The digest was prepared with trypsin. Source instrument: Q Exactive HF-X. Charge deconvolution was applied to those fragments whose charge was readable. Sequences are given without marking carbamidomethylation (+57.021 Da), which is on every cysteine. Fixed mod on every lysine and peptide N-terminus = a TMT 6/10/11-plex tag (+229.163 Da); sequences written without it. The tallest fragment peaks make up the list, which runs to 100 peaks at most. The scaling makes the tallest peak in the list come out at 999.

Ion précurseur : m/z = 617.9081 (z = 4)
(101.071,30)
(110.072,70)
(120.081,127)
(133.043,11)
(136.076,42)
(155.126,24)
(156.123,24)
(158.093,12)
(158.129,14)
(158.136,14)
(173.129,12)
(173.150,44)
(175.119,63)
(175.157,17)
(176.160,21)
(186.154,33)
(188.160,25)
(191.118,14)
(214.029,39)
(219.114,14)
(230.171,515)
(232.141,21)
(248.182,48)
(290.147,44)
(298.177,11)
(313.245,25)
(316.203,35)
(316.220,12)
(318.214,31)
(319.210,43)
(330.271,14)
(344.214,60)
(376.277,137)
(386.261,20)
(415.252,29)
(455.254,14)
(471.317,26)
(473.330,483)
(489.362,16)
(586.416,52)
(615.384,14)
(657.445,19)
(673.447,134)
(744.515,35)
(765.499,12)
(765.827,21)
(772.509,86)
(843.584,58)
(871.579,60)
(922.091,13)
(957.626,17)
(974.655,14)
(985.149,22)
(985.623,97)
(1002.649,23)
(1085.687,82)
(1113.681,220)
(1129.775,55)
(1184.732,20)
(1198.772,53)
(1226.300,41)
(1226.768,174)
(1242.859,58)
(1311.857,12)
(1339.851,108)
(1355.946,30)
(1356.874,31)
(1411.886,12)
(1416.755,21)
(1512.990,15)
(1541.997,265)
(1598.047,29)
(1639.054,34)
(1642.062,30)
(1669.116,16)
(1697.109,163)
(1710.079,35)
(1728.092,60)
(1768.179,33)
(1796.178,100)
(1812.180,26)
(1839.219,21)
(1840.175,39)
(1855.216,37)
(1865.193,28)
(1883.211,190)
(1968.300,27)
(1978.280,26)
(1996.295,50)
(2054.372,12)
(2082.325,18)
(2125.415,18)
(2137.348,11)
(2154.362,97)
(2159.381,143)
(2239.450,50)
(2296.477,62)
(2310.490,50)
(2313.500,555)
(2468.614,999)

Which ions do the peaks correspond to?
376.277 is y1, 473.330 is y2, 586.416 is y3, 673.447 is y4, 1129.775 is y6, 1242.859 is y7, 1355.946 is y8, 1598.047 is y10, 2054.372 is y12, 2125.415 is y13, 344.214 is b1, 415.252 is b2, 772.509 is b3, 871.579 is b4, 985.623 is b5, 1113.681 is b6, 1226.768 is b7, 1339.851 is b8, 1697.109 is b9, 1796.178 is b10, 1883.211 is b11, 1996.295 is b12, 1865.193 is b11-H2O, 1978.280 is b12-H2O, 316.220 is a1, 744.515 is a3, 843.584 is a4, 957.626 is a5, 1085.687 is a6, 1198.772 is a7, 1311.857 is a8, 1669.116 is a9, 1768.179 is a10, 1855.216 is a11, 1968.300 is a12, 2468.614 is prec, 298.177 is SLP internal, 101.071 is immonium Q, 230.171 is whole tag

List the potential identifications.
#1 NAKVNQLLKVSLPK	near certain

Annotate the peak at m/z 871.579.
The peak at m/z 871.579 is the ion b4, which here means the first 4 residues (NAKV), charge 1+.

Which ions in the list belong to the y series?
y1, y2, y3, y4, y6, y7, y8, y10, y12 and y13.

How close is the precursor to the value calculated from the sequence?
From the calculated m/z, 617.9079, an error of +0.3 ppm follows.

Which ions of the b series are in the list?
b1, b2, b3, b4, b5, b6, b7, b8, b9, b10, b11 and b12.